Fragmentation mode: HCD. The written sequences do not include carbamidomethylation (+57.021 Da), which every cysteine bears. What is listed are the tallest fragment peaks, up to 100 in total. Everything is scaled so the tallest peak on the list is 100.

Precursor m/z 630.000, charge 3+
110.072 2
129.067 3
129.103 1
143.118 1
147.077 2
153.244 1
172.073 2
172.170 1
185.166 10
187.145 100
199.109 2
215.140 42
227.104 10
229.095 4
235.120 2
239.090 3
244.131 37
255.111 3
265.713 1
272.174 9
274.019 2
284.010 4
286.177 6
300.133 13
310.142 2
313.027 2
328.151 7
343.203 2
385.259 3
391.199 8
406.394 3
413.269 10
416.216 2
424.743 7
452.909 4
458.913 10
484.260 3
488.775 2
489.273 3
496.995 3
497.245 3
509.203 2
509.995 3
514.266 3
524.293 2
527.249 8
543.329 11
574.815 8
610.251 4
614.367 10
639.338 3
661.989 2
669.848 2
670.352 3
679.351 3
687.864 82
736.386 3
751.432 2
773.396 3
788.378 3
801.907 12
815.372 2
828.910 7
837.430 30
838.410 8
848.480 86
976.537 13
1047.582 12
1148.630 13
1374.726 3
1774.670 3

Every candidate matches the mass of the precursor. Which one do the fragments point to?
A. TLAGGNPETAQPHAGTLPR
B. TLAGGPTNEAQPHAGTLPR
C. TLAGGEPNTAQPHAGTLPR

Best fit: A

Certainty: very strong, 99%
Marked peaks:
a2	187.145
y8	848.480
y13^2+	687.864
b2	215.140
y17^2+	837.430
y9	976.537
y11	1148.630
int. AGGN	300.133
y10	1047.582
y16^2+	801.907
y5	543.329
y6	614.367
int. PE	227.104
y2	272.174
int. PETAQ	527.249
y11^2+	574.815
int. PET	328.151
y17-17^2+	828.910
y8^2+	424.743
b3	286.177
int. GGN	229.095
y13-17^2+	679.351
y3	385.259
b6-17	497.245
y15^2+	773.396
y13	1374.726
b6	514.266
y12^2+	639.338
int. AG	129.067
y7	751.432
int. PET-18	310.142
y10^2+	524.293
int. PE-28	199.109
int. PH	235.120
b4	343.203
imm(H)	110.072
int. GN	172.073
y9^2+	488.775